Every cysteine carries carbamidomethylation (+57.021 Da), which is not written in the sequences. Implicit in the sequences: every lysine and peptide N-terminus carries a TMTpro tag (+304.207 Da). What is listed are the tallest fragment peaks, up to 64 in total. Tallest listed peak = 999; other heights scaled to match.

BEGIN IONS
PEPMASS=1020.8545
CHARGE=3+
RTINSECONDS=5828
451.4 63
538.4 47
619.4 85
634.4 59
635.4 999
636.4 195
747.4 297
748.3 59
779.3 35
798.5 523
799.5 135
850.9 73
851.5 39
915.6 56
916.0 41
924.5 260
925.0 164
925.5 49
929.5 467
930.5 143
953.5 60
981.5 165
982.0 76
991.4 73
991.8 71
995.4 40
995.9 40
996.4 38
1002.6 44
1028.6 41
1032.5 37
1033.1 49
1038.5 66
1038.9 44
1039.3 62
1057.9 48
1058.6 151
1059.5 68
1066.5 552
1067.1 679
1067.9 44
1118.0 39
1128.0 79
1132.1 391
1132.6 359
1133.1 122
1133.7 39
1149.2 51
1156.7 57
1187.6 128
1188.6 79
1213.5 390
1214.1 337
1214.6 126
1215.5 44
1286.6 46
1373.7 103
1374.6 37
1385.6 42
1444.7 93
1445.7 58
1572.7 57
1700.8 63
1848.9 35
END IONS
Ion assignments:
  635.4 y3
  1066.5 b16^2
  798.5 y4
  929.5 y5
  1132.1 b17^2
  1214.1 b18^2
  747.4 b3
  924.5 b12^2
  636.4 y3 13C
  981.5 b14^2
  1058.6 b6
  930.5 y5 13C
  799.5 y4 13C
  1187.6 b7
  1373.7 b8
  1444.7 b9
  619.4 b2
  1188.6 b7 13C
  850.9 b11^2
  1059.5 b6 13C
  1700.8 b11
  451.4 y1
  748.3 b3 13C
  1445.7 b9 13C
  1156.7 y8
  1572.7 b10
  915.6 b12-18^2
  538.4 y2
  1028.6 y6
  1374.6 b8 13C
Interpretation: QWQPDVEWAQQFGGAVMYPSK
Conf.: 99%
Modified residues: only the fixed ones
Molecular formula: C129[13C]14H208N30[15N]4O38S
Monoisotopic mass: 3059.5461 Da
Explained intensity: 64%
Bond coverage: 17 of 20
Protein match: NADH dehydrogenase [ubiquinone] iron-sulfur protein 2, mitochondrial (NDUFS2, O75306)
Organism: Homo sapiens
Precursor neutral mass: 3059.542 Da
Residues whose order the peaks leave open: Q1-W2, P4-V6

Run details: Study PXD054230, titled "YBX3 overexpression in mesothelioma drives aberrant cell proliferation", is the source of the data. Organism of origin: Homo sapiens. The sample: material: cultured cells; mixed conditions: mesothelioma patient-derived cell lines 7T, 8T, 13T and healthy primary control cells. Proteins were digested with trypsin. Data were collected with CID fragmentation on Orbitrap Fusion Lumos. Fragment masses are of low resolution, good to about 0.5 m/z.